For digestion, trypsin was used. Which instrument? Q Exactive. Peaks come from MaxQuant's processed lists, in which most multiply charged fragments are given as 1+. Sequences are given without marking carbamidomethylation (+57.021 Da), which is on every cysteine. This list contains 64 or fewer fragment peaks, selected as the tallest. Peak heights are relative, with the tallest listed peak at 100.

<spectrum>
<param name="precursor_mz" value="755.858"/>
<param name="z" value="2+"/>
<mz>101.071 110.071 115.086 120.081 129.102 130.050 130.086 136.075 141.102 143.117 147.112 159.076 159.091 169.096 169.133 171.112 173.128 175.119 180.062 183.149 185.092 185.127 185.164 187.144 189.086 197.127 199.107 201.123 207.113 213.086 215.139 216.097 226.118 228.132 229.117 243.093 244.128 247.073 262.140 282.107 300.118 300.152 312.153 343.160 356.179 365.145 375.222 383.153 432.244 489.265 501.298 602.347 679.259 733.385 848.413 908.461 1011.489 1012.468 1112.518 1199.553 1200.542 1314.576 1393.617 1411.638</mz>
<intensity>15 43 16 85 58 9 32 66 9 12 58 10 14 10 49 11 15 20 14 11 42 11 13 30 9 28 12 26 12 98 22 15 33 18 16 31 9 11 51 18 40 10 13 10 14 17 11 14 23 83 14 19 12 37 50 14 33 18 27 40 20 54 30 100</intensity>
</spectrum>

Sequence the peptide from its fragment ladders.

The precursor ion at m/z 755.858 carries charge 2+, so its neutral mass is 1509.701 Da.

The y ladder begins at 19.018 (water plus a proton) and is read from the C-terminus:
y1 147.112: +128.094 = K
y2 262.140: +115.028 = D
y3 375.222: +113.082 = L/I
y4 432.244: +57.022 = G
y5 489.265: +57.021 = G
y6 602.347: +113.082 = L/I
y7 733.385: +131.038 = M
y8 848.413: +115.028 = D
y9 1011.489: +163.076 = Y
y10 1112.518: +101.029 = T
y11 1199.553: +87.035 = S
y12 1314.576: +115.023 = D
y13 1411.638: +97.062 = P
MH+ minus the last y ion: 99.07 = V

b ions: N-terminus first, starting mass one proton (1.007):
b2 197.127: +196.120 = a gap that could be P + V
b3 312.153: +115.026 = D

Peptide match VPDSTYDMIGGLDK; calc. mass 1509.702 Da. The mass differences alone cannot distinguish L from I.

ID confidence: 99%
Annotation: y1-H2O 129.102; y1-NH3 130.086; Imm-Y 136.075; int. IG-CO 143.117; y1 147.112; a2 169.133; int. IG 171.112; int. PD-CO 185.092; int. ST 189.086; b2 197.127; int. LD-CO 201.123; int. PD 213.086; int. IGG 228.132; int. LD 229.117; y2-H2O 244.128; int. DM 247.073; y2 262.140; int. PDS-H2O 282.107; int. PDS 300.118; b3 312.153; int. GGLD 343.160; y3 375.222; y4 432.244; y5 489.265; y6 602.347; y7 733.385; y8 848.413; y9 1011.489; y10 1112.518; y11 1199.553; y12 1314.576; y13-H2O 1393.617; y13 1411.638